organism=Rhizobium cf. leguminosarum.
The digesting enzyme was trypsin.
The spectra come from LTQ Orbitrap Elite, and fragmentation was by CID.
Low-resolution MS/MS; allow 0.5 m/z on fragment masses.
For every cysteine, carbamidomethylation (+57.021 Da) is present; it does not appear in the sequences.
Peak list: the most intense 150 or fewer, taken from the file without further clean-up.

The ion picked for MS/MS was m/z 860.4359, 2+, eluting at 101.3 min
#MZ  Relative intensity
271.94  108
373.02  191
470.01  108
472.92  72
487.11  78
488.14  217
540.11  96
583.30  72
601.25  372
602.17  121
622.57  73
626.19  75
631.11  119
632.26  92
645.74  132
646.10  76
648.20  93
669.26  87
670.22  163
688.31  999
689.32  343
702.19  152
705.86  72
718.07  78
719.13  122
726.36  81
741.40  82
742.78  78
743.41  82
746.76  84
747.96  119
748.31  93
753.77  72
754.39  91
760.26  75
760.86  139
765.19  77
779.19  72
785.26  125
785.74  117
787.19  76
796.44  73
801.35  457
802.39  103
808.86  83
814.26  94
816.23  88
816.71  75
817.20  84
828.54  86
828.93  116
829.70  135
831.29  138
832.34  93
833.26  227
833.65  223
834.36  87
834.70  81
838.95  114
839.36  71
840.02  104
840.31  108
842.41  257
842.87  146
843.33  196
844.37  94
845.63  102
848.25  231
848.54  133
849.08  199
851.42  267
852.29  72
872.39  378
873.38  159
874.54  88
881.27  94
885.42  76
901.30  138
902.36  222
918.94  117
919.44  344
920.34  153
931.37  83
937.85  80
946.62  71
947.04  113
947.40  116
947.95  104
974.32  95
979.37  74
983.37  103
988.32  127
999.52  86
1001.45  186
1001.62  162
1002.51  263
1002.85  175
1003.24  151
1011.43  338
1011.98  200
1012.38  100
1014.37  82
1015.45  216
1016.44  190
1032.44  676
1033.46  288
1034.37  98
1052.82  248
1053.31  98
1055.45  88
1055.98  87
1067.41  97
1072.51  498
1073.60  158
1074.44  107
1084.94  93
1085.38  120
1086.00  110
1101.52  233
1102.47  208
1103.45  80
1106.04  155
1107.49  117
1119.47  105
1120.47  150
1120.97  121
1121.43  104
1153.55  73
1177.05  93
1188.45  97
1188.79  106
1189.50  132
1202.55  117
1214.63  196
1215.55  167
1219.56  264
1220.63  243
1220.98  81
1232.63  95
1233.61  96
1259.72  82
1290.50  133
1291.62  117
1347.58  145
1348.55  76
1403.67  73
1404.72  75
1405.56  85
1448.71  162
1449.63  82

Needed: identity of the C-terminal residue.
Arginine, R.

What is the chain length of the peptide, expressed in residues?
It contains 15 residues.

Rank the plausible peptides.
{"ISNWFAEALSIDTPR": "99%"}

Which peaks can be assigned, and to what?
488.14 = y4; 583.30 = y5-H2O; 601.25 = y5; 602.17 = y5 iso1; 648.20 = b5; 688.31 = y6; 689.32 = y6 iso1; 702.19 = b6-NH3; 760.26 = y13 2+; 801.35 = y7; 802.39 = y7 iso1; 831.29 = b7-NH3; 832.34 = b7-NH3 iso1; 848.25 = b7; 851.42 = precursor-H2O 2+; 872.39 = y8; 873.38 = y8 iso1; 902.36 = b8-NH3; 919.44 = b8; 920.34 = b8 iso1; 1001.45 = y9; 1015.45 = b9-NH3; 1032.44 = b9; 1033.46 = b9 iso1; 1055.45 = y10-NH3; 1072.51 = y10; 1073.60 = y10 iso1; 1119.47 = b10; 1202.55 = y11-NH3; 1219.56 = y11; 1220.63 = y11 iso1; 1232.63 = b11; 1347.58 = b12; 1348.55 = b12 iso1; 1405.56 = y12; 1448.71 = b13; 1449.63 = b13 iso1

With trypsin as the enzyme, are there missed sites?
The peptide contains none.

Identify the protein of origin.
Bifunctional purine biosynthesis protein PurH (purH, B5ZV31, Rhizobium leguminosarum), residues 200 to 214; it is shared, with other genes numbering 1.

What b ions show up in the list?
b5, b7, b8, b9, b10, b11, b12 and b13.